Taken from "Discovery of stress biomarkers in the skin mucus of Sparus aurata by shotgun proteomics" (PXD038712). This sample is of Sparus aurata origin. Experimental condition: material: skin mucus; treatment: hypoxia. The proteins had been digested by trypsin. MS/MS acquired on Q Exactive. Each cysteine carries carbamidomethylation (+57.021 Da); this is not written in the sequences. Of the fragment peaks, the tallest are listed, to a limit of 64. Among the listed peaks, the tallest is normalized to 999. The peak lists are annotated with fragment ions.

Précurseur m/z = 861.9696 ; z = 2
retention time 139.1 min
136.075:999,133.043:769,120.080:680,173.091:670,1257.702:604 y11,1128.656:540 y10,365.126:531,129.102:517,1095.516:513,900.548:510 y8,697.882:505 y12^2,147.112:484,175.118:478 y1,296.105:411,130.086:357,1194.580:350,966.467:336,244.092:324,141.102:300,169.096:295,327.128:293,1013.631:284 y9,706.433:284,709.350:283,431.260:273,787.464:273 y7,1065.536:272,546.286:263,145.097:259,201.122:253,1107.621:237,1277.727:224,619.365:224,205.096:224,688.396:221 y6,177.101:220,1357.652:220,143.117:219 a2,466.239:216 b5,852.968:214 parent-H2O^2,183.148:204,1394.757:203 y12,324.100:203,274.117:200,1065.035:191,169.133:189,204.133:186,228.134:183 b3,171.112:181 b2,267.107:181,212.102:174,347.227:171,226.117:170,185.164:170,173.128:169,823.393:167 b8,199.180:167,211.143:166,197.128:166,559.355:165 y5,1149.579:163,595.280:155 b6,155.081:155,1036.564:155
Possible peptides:
1. GLGTHEDILVEVLATR | secure
Theoretical neutral mass: 1721.9312 Da
Cleavages seen: 11 of 15
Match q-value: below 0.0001
Protein: Annexin (LOC115592787, A0A671XRZ8)
Stretches of unproven order: G1-L2, V12-T15